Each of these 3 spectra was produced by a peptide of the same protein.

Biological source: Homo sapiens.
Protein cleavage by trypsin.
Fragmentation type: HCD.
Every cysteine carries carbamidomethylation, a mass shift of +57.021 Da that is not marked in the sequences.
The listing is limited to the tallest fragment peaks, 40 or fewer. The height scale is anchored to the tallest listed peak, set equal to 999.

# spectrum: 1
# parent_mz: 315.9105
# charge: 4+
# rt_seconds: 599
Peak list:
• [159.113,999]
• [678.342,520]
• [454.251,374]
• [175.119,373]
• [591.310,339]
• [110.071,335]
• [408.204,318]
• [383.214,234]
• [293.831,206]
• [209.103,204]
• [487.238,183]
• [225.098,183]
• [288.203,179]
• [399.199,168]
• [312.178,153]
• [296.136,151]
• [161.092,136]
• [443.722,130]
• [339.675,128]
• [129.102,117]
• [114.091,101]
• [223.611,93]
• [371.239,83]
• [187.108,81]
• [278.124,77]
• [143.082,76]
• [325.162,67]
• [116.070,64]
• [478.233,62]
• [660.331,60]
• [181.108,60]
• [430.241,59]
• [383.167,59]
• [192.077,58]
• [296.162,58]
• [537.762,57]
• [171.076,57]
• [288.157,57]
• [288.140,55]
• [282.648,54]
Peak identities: y1 +R (175.119) | y2 +H (312.178) | y3 +A (383.214) | y4 +A (454.251) | y5 +H (591.310) | y5²⁺ (296.162) | y6 +S (678.342) | y6²⁺ (339.675) | y7²⁺ +H (408.204) | y8²⁺ +A (443.722) | y9²⁺ +S (487.238) | y9³⁺ (325.162) | y10²⁺ +T (537.762) | b2 +SV (187.108) | b3 +T (288.157) | y6-H2O (660.331) | y7-H2O²⁺ (399.199) | y9-H2O²⁺ (478.233) | a2 (159.113) | int. AA (143.082) | int. AH-CO (181.108) | int. AH (209.103) | int. HS (225.098) | int. SAH-H2O (278.124) | int. SAH (296.136) | int. SAHS (383.167) | imm(H) (110.071)
Leading candidate: SVTSAHSHAAHR
Certainty: firm, 99%

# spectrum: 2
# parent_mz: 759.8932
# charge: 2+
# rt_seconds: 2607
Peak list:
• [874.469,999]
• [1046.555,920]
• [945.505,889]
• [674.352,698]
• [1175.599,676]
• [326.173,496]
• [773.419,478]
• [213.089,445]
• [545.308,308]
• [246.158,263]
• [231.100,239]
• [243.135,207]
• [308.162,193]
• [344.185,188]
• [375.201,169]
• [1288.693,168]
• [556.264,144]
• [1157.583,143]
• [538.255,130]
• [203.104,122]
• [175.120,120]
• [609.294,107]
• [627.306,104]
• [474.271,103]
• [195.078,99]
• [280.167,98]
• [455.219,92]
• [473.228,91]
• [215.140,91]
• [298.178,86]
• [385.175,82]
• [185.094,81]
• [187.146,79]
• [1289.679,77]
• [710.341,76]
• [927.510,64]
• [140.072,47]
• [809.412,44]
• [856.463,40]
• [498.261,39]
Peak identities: y1 +R (175.120) | y2 +A (246.158) | y3 +E (375.201) | y4 +V (474.271) | y5 +A (545.308) | y6 +E (674.352) | y7 +V (773.419) | y8 +T (874.469) | y9 +A (945.505) | y10 +T (1046.555) | y11 +E (1175.599) | y12 +I (1288.693) | b2 +Q(+0.98)T (231.100) | b3 +I (344.185) | b4 +E (473.228) | y8-H2O (856.463) | y11-H2O (1157.583) | b2-H2O (213.089) | b3-H2O (326.173) | b4-H2O (455.219) | b5-H2O (556.264) | b6-H2O (627.306) | a2 (203.104) | int. TI-CO (187.146) | int. TI (215.140) | int. IE (243.135)
Leading candidate: Q(+0.98)TIETATVEAVEAR
Certainty: firm, 99%

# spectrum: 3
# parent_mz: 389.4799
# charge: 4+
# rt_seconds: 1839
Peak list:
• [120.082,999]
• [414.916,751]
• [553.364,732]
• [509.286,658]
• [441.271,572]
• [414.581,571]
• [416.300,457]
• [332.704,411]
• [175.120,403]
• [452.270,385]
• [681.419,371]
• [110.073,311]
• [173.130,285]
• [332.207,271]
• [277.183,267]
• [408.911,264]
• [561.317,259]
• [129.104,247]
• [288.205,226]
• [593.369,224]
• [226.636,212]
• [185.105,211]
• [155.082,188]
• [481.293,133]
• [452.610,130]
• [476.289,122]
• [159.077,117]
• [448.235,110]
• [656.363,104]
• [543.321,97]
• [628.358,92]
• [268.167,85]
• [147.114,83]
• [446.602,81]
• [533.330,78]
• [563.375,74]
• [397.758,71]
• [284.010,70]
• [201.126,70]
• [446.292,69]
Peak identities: y1 +R (175.120) | y2 +I (288.205) | y3 +K (416.300) | y4 +H (553.364) | y4²⁺ (277.183) | y5 +Q (681.419) | y6²⁺ +L (397.758) | y7²⁺ +S (441.271) | y9²⁺ +GF (543.321) | y10³⁺ +R (414.581) | y11³⁺ +I (452.270) | y5-NH3²⁺ (332.704) | b4-H2O²⁺ (226.636) | b5-H2O (509.286) | b6-H2O (656.363) | int. SL-CO (173.130) | int. SL (201.126) | int. RGFS (448.235) | imm(H) (110.073) | imm(F) (120.082) | y10³⁺ isotope (414.916)
Leading candidate: EAIRGFSLQHKIR
Certainty: firm, 99%

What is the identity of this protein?
Serine/threonine-protein phosphatase 2B catalytic subunit gamma isoform (PPP3CC, P48454).

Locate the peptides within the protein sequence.
QTIETATVEAVEAR (436-449), EAIRGFSLQHKIR (450-462), SVTSAHSHAAHR (492-503).

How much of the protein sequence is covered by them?
Coverage by residue: 39 of 512 (8%).